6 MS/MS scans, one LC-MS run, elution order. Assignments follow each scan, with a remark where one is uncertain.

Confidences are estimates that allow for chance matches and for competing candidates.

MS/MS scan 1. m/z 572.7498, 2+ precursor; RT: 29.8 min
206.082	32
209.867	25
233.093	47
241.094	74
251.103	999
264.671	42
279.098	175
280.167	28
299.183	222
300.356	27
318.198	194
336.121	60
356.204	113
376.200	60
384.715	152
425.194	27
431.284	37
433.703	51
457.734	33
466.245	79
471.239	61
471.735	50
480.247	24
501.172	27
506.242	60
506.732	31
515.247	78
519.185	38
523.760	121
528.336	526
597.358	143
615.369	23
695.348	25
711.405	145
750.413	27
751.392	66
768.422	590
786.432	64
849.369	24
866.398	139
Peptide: DYGNS(+79.97)PLHR(+6.02)
Confidence: near certain
Ions assigned: a2 (251.103), y7-H3PO4 (768.422), y4 (528.336), y5-H3PO4^2 (299.183), y2 (318.198), b2 (279.098), y7-H3PO4^2 (384.715), y6-H3PO4 (711.405), y5-H3PO4 (597.358), y7 (866.398), p-H3PO4^2 (523.760), y6-H3PO4^2 (356.204), y8-H3PO4^2 (466.245), b3 (336.121), y7^2 (433.703), y4^2 (264.671), b5-H3PO4 (519.185), y3 (431.284), y7-NH3^2 (425.194), y7-NH3 (849.369)

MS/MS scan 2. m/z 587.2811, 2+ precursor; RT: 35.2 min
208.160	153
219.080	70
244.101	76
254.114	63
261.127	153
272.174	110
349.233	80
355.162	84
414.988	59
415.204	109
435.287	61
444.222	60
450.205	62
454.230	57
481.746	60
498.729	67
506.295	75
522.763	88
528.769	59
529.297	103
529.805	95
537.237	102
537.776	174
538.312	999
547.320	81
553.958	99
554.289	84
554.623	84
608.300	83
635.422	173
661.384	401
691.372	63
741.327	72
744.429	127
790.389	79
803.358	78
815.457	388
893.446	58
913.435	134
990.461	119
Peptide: IM(+15.99)AT(+79.97)PEQVGK(+4.03)
Confidence: near certain
Ions assigned: y6 (661.384), y8-H3PO4 (815.457), y2 (208.160), b2 (261.127), y8 (913.435), b4-H3PO4 (415.204), PEQ internal (355.162), y4 (435.287), y9-H3PO4^2 (481.746), PEQV internal (454.230)

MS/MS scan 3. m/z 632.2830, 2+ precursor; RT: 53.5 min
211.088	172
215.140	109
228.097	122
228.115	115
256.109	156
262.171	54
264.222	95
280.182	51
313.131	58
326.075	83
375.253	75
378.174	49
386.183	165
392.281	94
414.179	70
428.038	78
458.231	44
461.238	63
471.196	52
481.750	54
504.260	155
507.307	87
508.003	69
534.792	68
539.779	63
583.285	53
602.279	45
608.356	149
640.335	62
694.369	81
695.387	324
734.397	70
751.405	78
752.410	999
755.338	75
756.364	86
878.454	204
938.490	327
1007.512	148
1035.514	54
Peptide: SAS(+79.97)WGSTDQLK(+4.03)
Confidence: near certain
Ions assigned: y7 (752.410), y8 (938.490), y6 (695.387), y9-H3PO4^2 (504.260), y5 (608.356), y9-H3PO4 (1007.512), b3-H3PO4 (228.097), y2 (264.222), y3 (392.281), y4 (507.307), b3 (326.075), y3-NH3 (375.253), b4-H3PO4 (414.179), y7-H2O (734.397), y10-H3PO4^2 (539.779), y8-NH3^2 (461.238), b5-H3PO4 (471.196)

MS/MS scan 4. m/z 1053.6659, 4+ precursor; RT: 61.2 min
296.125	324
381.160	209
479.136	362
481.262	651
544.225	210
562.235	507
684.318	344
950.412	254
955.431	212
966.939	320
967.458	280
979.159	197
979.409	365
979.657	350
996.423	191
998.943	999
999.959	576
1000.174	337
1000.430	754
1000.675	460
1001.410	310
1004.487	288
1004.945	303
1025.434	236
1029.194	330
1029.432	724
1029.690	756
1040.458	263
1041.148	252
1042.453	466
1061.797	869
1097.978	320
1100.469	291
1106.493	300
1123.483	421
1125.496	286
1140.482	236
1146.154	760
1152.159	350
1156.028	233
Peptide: MS(+79.97)PTYSS(+79.97)DPESSDYGHVQSPPSC(+57.02)TSPHQM(+15.99)YVDHYR(+6.02)
Confidence: long shot
Also possible: MS(+79.97)PTYSSDPESS(+79.97)DYGHVQSPPSC(+57.02)TSPHQM(+15.99)YVDHYR(+6.02) - long shot; MS(+79.97)PTYSSDPES(+79.97)SDYGHVQSPPSC(+57.02)TSPHQM(+15.99)YVDHYR(+6.02) - long shot; MS(+79.97)PTYS(+79.97)SDPESSDYGHVQSPPSC(+57.02)TSPHQM(+15.99)YVDHYR(+6.02) - long shot
Localization is not certain.
Ions assigned, assuming the first: y16^2 (998.943), y27^3 (1061.797), y26^3 (1029.432), y3 (481.262), b5-H3PO4 (562.235), y17^2 (1042.453), y33^4+i (979.409), b4-H2O (479.136), y33^4+2i (979.657), y10^2 (684.318), y16-CH4SO^2 (966.939), y18-NH3^2 (1097.978), y18^2 (1106.493), y15^2 (950.412), y19^2 (1156.028), y33^4 (979.159)

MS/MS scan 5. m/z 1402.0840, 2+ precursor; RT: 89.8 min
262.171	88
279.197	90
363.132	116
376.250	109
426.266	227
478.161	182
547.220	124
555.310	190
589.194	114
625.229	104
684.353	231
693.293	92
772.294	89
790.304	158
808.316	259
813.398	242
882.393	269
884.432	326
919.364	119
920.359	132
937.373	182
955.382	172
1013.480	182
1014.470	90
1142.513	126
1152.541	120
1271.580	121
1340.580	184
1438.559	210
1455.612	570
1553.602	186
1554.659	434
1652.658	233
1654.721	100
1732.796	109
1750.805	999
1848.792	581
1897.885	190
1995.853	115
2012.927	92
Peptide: TTQSM(+15.99)QDFPVVDS(+79.97)EEEAEEEFQK(+4.03)
Confidence: near certain
Ions assigned: y15-H3PO4 (1750.805), y15 (1848.792), y12-H3PO4 (1455.612), y7 (884.432), b7 (808.316), y6 (813.398), y13 (1652.658), y5 (684.353), y3 (426.266), y11 (1438.559), y4 (555.310), y16-H3PO4 (1897.885), y12 (1553.602), y11-H3PO4 (1340.580), SM(+15.99)QD internal (478.161), b8-H2O (937.373), y8 (1013.480), b8 (955.382), b7-H2O (790.304), y9 (1142.513), b5-H2O (547.220), QSM(+15.99) internal (363.132), y16 (1995.853), b6 (693.293), y2 (279.197), y2-NH3 (262.171)

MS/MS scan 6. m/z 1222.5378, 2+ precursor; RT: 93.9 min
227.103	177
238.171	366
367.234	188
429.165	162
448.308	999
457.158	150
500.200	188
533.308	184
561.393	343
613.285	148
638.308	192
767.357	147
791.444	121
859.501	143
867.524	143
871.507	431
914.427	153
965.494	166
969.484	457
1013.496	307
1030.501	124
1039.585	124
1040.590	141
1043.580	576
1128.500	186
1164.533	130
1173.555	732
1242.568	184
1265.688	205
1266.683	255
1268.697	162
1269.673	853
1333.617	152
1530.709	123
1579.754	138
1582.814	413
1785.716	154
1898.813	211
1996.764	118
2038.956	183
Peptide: K(+4.03)GGEFDEFVNDDT(+79.97)DDDLPISK(+4.03)
Confidence: very likely
Ions assigned: y4 (448.308), p-H3PO4^2 (1173.555), y2 (238.171), y5 (561.393), b9 (1013.496), b17-H3PO4 (1898.813), b6 (638.308), b11 (1242.568), b16-H3PO4 (1785.716), b8 (914.427), y12-H3PO4 (1333.617), b7 (767.357), y14-H3PO4 (1579.754), y7 (791.444), b17 (1996.764)

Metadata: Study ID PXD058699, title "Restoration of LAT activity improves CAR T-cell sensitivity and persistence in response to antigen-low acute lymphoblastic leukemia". Species: Homo sapiens. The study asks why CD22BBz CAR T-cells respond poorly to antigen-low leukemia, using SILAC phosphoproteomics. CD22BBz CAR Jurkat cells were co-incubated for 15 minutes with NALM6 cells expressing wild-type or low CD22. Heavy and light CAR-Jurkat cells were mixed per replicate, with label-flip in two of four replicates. Peptides were generated by digestion with trypsin. The instrument was Q Exactive HF-X, and the fragmentation method was HCD.